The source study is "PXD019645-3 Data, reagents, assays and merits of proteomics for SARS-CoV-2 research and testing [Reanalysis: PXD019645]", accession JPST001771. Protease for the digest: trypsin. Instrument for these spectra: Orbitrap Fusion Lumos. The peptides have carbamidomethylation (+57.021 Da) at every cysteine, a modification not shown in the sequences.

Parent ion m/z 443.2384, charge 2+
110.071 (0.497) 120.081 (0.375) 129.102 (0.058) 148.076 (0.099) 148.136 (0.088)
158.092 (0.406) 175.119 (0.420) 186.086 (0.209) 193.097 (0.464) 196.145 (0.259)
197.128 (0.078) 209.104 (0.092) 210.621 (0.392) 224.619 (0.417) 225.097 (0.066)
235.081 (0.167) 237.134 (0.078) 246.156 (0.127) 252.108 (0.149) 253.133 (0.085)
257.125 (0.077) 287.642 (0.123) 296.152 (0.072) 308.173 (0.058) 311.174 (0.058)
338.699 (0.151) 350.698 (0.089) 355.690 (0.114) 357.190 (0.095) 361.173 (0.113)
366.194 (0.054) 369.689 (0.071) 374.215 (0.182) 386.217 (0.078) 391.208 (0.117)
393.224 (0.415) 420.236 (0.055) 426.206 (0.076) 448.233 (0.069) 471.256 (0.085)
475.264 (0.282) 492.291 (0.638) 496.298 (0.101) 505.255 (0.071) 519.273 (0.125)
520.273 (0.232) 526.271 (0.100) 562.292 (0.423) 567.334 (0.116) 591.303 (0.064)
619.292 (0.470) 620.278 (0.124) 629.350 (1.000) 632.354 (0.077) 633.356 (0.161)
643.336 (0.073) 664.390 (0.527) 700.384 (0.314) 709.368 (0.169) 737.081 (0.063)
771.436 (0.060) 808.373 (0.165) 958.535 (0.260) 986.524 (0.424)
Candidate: NAAHVAFR [0.99]
Calculated monoisotopic mass: 884.4617 Da; Intensity explained: 38%; Backbone bonds with an ion: 6 of 7; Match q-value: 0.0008; Precursor neutral mass: 884.462 Da; Order not fixed by the main ion series: A6-F7
Peak annotations: 110.071 = H immonium | 120.081 = F immonium | 158.092 = a2 | 175.119 = y1 | 186.086 = b2 | 257.125 = b3 | 308.173 = int. AHV | 350.698 = y6²⁺ | 386.217 = y7²⁺ | 393.224 = y3 | 475.264 = y4-NH3 | 492.291 = y4 | 629.350 = y5 | 700.384 = y6